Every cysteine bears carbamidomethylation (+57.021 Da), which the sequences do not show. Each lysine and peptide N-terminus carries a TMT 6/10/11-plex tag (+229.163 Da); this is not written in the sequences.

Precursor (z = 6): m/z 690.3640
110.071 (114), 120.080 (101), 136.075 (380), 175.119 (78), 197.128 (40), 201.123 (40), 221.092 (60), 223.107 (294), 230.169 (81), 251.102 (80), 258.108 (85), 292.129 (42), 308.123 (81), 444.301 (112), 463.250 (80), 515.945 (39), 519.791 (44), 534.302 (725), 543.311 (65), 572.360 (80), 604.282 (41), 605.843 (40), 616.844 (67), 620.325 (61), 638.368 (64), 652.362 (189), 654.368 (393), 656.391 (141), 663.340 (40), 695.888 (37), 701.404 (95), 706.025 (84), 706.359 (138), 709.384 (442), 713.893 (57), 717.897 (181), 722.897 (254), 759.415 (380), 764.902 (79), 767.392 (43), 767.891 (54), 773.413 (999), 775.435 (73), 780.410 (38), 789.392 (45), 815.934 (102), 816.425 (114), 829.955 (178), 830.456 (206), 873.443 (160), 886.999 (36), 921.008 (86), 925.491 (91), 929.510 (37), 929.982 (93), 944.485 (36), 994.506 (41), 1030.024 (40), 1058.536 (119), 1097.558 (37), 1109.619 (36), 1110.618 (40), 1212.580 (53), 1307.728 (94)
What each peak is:
ion	m/z
imm H	110.071
imm F	120.080
imm Y	136.075
y1	175.119
PV internal	197.128
LS internal	201.123
YG internal	221.092
SY-CO internal	223.107
intact tag	230.169
SY internal	251.102
QE internal	258.108
YGA internal	292.129
SYG internal	308.123
b2	444.301
y4	534.302
b7²⁺	543.311
b3	572.360
y8²⁺	605.843
b8²⁺	616.844
y14³⁺	620.325
b9²⁺	652.362
y9²⁺	654.368
y15³⁺	663.340
b4	701.404
y17³⁺	706.025
y17³⁺ 13C	706.359
b10²⁺	709.384
y10-H2O²⁺	713.893
y10²⁺	722.897
b11-NH3²⁺	764.902
b11²⁺	773.413
y11²⁺	780.410
y19³⁺	789.392
y12²⁺	815.934
b12²⁺	829.955
b12²⁺ 13C	830.456
y13²⁺	873.443
b14-H2O²⁺	921.008
b6	929.510
y14²⁺	929.982
y15²⁺	994.506
y16²⁺	1030.024
y17²⁺	1058.536
y9	1307.728
First choice: TIQELDRFANQILSYGAELDADHPGFKDPVYR
How sure: secure
Alternatives: n/a
Elemental formula: C181[13C]8H288N46[15N]2O56; Monoisotopic mass: 4136.1373 Da; Error: +0.7 ppm; Protein match: Phenylalanine-4-hydroxylase (Pah, P16331); Residues: 124-155; Organism: Mus musculus; Stretches of unproven order: T1-I2, L5-D6, S14-Y15, G25-D28, P29-Y31

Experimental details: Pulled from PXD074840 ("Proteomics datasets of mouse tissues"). The sample is from Mus musculus. The sample: strain: C57BL/6N; sex: male and female mixed in TMT set. The peptides come from proteins digested with trypsin. Fragmentation was carried out by HCD, with Orbitrap Exploris 240 as the instrument.